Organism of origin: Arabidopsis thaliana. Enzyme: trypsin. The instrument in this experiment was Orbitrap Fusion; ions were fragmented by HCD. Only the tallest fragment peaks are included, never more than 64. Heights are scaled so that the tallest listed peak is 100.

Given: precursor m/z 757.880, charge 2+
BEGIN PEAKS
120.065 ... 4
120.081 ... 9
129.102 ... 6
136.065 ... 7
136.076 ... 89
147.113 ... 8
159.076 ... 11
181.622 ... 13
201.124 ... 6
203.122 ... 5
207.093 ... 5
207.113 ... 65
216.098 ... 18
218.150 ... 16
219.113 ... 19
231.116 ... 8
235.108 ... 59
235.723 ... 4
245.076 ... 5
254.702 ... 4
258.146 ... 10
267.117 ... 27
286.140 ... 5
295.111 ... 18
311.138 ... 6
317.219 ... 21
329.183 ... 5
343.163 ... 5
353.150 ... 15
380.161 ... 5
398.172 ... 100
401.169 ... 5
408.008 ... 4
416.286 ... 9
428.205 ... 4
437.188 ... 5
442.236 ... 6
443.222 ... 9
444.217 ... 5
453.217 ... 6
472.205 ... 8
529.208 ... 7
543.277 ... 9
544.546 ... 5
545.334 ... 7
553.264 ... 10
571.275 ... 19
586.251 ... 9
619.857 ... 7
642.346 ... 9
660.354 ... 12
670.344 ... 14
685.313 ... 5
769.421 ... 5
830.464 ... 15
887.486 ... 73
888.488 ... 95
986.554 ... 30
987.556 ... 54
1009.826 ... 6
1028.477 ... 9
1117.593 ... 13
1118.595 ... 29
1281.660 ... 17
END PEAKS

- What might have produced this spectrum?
  SFYMVGGIDEVVAK
ID confidence: 99%

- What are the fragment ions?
  398.172 (b3), 136.076 (imm Y), 887.486 (y9), 207.113 (a2), 235.108 (b2), 986.554 (y10), 267.117 (internal-YM-CO), 317.219 (y3), 295.111 (internal-YM), 218.150 (y2), 830.464 (y8), 1117.593 (y11), 660.354 (y6), 416.286 (y4), 120.081 (imm F), 642.346 (y6-H2O), 147.113 (y1), 231.116 (internal-MV), 545.334 (y5), 529.208 (b4), 129.102 (y1-H2O), 311.138 (internal-FY), 201.124 (y2-NH3), 380.161 (b3-H2O), 286.140 (internal-GID), 343.163 (internal-GGID), 203.122 (internal-MV-CO), 245.076 (internal-DE)

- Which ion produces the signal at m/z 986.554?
  The m/z 986.554 peak is y10, meaning the last 10 residues (VGGIDEVVAK), charge 1+.